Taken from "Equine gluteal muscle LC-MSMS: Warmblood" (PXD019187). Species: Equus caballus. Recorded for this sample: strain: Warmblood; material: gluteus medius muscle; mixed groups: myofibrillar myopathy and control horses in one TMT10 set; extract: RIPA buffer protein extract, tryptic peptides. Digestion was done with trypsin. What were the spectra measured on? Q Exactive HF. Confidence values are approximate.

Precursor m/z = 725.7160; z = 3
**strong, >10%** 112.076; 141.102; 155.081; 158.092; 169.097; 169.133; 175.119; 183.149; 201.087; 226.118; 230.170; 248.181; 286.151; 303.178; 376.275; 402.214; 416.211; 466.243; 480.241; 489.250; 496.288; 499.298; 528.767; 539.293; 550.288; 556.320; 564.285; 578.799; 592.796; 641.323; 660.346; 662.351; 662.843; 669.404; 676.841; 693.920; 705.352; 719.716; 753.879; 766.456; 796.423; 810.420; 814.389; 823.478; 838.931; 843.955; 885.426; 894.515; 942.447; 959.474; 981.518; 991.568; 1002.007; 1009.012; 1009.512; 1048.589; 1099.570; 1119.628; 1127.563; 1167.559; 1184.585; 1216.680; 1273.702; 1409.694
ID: [TMT6plex]-SGDRGEAGPAGPAGPIGPVGAR
Reliability: 99%
Modifications: a TMT 6/10/11-plex tag on the N-terminus | Molecular formula: C89[13C]4H152N29[15N]O30 | Theoretical neutral mass: 2174.1395 Da | Error: -6.1 ppm | Intensity explained: 75% | Cleavages seen: 15 of 21 | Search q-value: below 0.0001 | Species: Equus caballus | Neutral mass: 2174.126 Da
Explained peaks:
175.119 y_1 +R
303.178 y_3 +GA
499.298 y_5 +PV
556.320 y_6 +G
669.404 y_7 +I
766.456 y_8 +P
823.478 y_9 +G
894.515 y_10 +A
991.568 y_11 +P
496.288 y_11^2
1048.589 y_12 +G
1119.628 y_13 +A
1216.680 y_14 +P
1273.702 y_15 +G
843.955 y_19^2
489.250 b_3 +[TMT6plex]-SGD
416.211 b_6^2 +RGE
959.474 b_8 +AG
480.241 b_8^2
528.767 b_9^2 +P
1127.563 b_10 +A
564.285 b_10^2
1184.585 b_11 +G
592.796 b_11^2
641.323 b_12^2 +P
676.841 b_13^2 +A
1409.694 b_14 +G
705.352 b_14^2
753.879 b_15^2 +P
810.420 b_16^2 +I
838.931 b_17^2 +G
158.092 y_1-NH3
286.151 y_3-NH3
539.293 y_6-NH3
814.389 b_6-NH3
885.426 b_7-NH3
942.447 b_8-NH3
1167.559 b_11-NH3
1099.570 a_10
719.716 precursor-H2O^3
141.102 int PA-CO
155.081 int GP
169.097 int PA
201.087 int EA
226.118 int AGP
230.170 cleaved tag